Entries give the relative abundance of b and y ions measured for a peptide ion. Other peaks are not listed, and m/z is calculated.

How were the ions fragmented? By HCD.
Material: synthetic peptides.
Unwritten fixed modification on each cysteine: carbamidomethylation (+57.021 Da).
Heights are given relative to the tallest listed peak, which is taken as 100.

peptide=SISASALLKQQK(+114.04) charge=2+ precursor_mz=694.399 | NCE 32
201.12 87 b2
261.16 60 y1
288.16 28 b3
517.26 24 b6
594.34 18 y10²⁺
645.37 100 y4
758.45 88 y5
871.52 62 b9
942.57 52 y7
1029.61 70 y8
1100.64 28 y9
1187.67 66 y10

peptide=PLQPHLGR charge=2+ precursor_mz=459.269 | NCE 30
175.12 5 y1
211.14 23 b2
232.14 4 y2
241.65 4 y4²⁺
290.17 7 y5²⁺
339.20 21 b3
354.20 2 y6²⁺
410.74 2 y7²⁺
482.28 6 y4
579.34 100 y5
707.39 22 y6
820.48 10 y7

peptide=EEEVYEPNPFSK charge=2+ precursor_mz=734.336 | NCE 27
147.11 5 y1
234.14 8 y2
259.09 17 b2
388.14 37 b3
478.27 22 y4
487.20 10 b4
592.31 4 y5
650.27 6 b5
689.36 89 y6
779.31 6 b6
818.40 40 y7
981.47 100 y8
1080.54 25 y9
1209.58 15 y10

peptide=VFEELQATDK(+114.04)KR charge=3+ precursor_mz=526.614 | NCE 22
247.14 13 b2
376.19 2 b3
480.76 2 y7²⁺
537.31 6 y8²⁺
601.83 12 y9²⁺
666.35 100 y10²⁺
739.88 41 y11²⁺
832.46 1 y6

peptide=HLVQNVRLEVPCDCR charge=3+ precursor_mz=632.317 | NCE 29
175.12 2 y1
251.15 37 b2
335.15 37 y2
350.22 5 b3
354.13 2 y5²⁺
545.31 7 b9²⁺
594.85 7 b10²⁺
707.26 7 y5
709.34 5 y11²⁺
773.37 17 y12²⁺
780.90 17 b13²⁺
806.33 2 y6
822.90 100 y13²⁺
879.44 54 y14²⁺
1188.68 2 b10

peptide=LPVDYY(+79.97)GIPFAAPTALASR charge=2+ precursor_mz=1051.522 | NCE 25
175.12 1 y1
211.14 4 b2
262.15 2 y2
310.21 3 b3
333.19 3 y3
425.24 8 b4
446.27 3 y4
588.30 4 b5
715.41 21 y7
786.45 11 y8
831.33 7 b6
857.48 6 y9
888.35 18 b7
994.98 5 y18²⁺
1001.44 44 b8
1004.55 2 y10
1101.61 100 y11
1214.69 3 y12
1245.56 2 b10
1271.71 9 y13
1316.60 3 b11
1387.63 4 b12
1514.74 4 y14
1677.80 2 y15
1792.83 1 y16

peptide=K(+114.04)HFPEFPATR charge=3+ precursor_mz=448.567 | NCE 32
175.12 9 y1
222.63 33 y4²⁺
264.14 1 b3²⁺
276.17 4 y2
296.17 2 y5²⁺
312.67 1 b4²⁺
347.20 22 y3
377.19 3 b5²⁺
380.20 12 b2
409.21 4 y7²⁺
444.26 100 y4
527.27 15 b3
551.28 2 y9²⁺
591.32 16 y5
720.37 4 y6
753.37 17 b5
817.42 14 y7
900.44 3 b6
964.49 6 y8

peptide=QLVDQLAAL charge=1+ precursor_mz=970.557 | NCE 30
203.14 10 y2
242.15 81 b2
341.22 63 b3
456.25 100 b4
584.30 53 b5
697.39 26 b6
768.43 32 b7
839.46 16 b8